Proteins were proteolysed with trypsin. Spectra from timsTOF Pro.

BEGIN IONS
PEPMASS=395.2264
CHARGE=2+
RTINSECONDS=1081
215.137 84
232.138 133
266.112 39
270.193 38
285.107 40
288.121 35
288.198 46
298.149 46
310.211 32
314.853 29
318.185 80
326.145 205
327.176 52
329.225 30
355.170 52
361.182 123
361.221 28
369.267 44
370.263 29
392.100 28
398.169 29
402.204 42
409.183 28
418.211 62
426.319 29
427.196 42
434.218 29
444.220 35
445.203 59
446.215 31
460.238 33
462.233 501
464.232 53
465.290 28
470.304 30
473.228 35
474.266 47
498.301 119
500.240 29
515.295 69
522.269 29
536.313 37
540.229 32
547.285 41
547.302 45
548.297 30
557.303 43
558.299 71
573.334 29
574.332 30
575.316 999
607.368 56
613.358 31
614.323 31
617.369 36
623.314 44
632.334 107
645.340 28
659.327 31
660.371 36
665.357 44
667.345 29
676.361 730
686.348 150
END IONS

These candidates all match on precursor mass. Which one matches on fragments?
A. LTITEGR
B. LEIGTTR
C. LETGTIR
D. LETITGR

Answer: A

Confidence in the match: 95%
Fragment annotation:
215.137  b2+
232.138  y2+
288.121  int(TEG)
310.211  b3-H2O+
361.182  y3+
444.220  y4-H2O+
445.203  y4-NH3+
462.233  y4+
557.303  y5-H2O+
575.316  y5+
659.327  y6-NH3+
676.361  y6+